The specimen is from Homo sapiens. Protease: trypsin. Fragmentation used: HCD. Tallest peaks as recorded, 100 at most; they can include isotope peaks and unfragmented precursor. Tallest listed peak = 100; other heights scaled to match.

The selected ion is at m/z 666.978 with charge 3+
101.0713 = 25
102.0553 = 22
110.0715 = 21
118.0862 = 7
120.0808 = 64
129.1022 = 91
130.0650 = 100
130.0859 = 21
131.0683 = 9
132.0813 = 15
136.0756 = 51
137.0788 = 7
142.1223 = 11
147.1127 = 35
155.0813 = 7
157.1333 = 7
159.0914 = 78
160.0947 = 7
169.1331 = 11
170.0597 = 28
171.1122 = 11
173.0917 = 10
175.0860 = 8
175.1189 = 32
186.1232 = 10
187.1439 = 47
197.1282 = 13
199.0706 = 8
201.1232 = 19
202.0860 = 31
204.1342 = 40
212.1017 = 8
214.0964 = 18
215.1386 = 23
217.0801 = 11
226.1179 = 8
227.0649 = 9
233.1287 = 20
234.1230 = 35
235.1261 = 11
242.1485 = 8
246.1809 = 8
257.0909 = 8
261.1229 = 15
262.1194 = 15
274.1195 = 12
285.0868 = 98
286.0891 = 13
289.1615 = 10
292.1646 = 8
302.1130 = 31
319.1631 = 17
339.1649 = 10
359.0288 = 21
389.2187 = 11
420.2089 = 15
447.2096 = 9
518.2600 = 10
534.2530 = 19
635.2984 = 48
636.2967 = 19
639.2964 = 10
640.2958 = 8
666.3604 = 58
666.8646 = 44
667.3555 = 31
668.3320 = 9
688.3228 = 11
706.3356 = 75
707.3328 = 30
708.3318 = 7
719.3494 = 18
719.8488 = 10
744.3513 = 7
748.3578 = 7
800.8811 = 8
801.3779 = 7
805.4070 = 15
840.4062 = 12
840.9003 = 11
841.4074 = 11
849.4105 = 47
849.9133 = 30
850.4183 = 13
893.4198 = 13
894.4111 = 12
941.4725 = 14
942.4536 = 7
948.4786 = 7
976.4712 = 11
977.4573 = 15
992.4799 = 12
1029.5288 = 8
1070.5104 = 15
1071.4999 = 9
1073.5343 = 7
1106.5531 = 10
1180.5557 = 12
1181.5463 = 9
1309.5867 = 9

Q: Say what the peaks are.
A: 120.0808 [imm. F] | 129.1022 [y1-H2O] | 130.0859 [y1-NH3] | 136.0756 [imm. Y] | 137.0788 [imm. Y 13C] | 147.1127 [y1] | 159.0914 [imm. W] | 160.0947 [imm. W 13C] | 186.1232 [y2-H2O] | 204.1342 [y2] | 262.1194 [int. GFG] | 274.1195 [a2] | 302.1130 [b2] | 319.1631 [y3] | 389.2187 [int. PYK] | 420.2089 [y4] | 518.2600 [int. PYKQ(+0.98)] | 534.2530 [y5] | 635.2984 [y6] | 636.2967 [y6 13C] | 688.3228 [y7-H2O] | 706.3356 [y7] | 707.3328 [y7 13C] | 708.3318 [y7 13C2] | 719.3494 [y14 2+] | 719.8488 [y14 2+ 13C] | 800.8811 [y15 2+] | 801.3779 [y15 2+ 13C] | 805.4070 [y8] | 840.4062 [y16-H2O 2+] | 840.9003 [y16-H2O 2+ 13C] | 841.4074 [y16-H2O 2+ 13C2] | 849.4105 [y16 2+] | 849.9133 [y16 2+ 13C] | 850.4183 [y16 2+ 13C2] | 976.4712 [y10] | 1180.5557 [y12] | 1309.5867 [y13]

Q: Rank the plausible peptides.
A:
* WDPYKQ(+0.98)GFGNVATNTDGK (probable, 85%)
* WDPYKQGFGN(+0.98)VATNTDGK (outside chance, 15%)

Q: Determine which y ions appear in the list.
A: y1, y2, y3, y4, y5, y6, y7, y8, y10, y12, y13, y14, y15 and y16.

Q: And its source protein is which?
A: Fibrinogen beta chain (FGB, P02675), residues 296 to 313.